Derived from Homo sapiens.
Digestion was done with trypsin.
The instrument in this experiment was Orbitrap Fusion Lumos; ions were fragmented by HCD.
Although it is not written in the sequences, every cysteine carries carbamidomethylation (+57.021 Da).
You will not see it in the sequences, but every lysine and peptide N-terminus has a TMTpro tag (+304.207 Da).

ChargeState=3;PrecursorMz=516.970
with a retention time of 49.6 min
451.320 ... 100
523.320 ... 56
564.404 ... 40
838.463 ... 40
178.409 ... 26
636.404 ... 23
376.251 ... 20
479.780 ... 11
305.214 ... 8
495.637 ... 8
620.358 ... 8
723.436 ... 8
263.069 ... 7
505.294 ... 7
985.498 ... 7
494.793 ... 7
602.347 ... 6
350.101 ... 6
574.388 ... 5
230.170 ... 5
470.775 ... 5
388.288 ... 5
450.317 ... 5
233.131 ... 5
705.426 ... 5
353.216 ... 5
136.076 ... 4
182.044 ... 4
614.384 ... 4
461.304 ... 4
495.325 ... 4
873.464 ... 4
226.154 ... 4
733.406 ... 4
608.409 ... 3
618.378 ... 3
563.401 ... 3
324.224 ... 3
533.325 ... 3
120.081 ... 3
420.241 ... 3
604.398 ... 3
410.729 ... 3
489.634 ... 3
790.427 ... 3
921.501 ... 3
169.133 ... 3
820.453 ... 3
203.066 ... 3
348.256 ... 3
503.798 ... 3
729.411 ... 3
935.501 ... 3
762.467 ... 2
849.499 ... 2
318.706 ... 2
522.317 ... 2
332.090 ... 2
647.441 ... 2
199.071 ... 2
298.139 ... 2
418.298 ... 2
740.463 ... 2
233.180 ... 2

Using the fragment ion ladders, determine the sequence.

The neutral mass is 1547.888 Da for the 3+ precursor at m/z 516.970.

b ladder from the N-terminus, baseline proton = 1.007:
b1 376.251: +375.244 = A with the terminal +304.21
b2 523.320: +147.069 = F
b3 636.404: +113.084 = L/I
b4 723.436: +87.032 = S
b5 838.463: +115.027 = D
b6 985.498: +147.035 = M(+15.99)
Last b -> MH+ - H2O (whole peptide): 545.39 = a gap (could be K(+304.21) + L/I, in either order)

The steps fix AFLSDM(+15.99)<gap 545.39>, where a mass stands for residues that they leave open. Read L as L or I.

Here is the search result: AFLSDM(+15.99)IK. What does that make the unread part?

IK(+304.21) accounts for the 545.39 gap (calc. 545.386).
Its calculated mass is 1547.888 Da, and the precursor gives 1547.888.

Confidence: secure
Interpreted peaks:
120.081 → Imm-F
203.066 → int SD
263.069 → int DM(+15.99)
305.214 → intact tag
332.090 → int SDM(+15.99)-H2O
348.256 → a1
350.101 → int SDM(+15.99)
376.251 → b1
451.320 → y1
495.325 → a2
495.637 → prec-CH4SO^3
523.320 → b2
564.404 → y2
608.409 → a3
636.404 → b3
647.441 → y3-CH4SO
705.426 → b4-H2O
723.436 → b4
762.467 → y4-CH4SO
820.453 → b5-H2O
838.463 → b5
849.499 → y5-CH4SO
921.501 → b6-CH4SO
985.498 → b6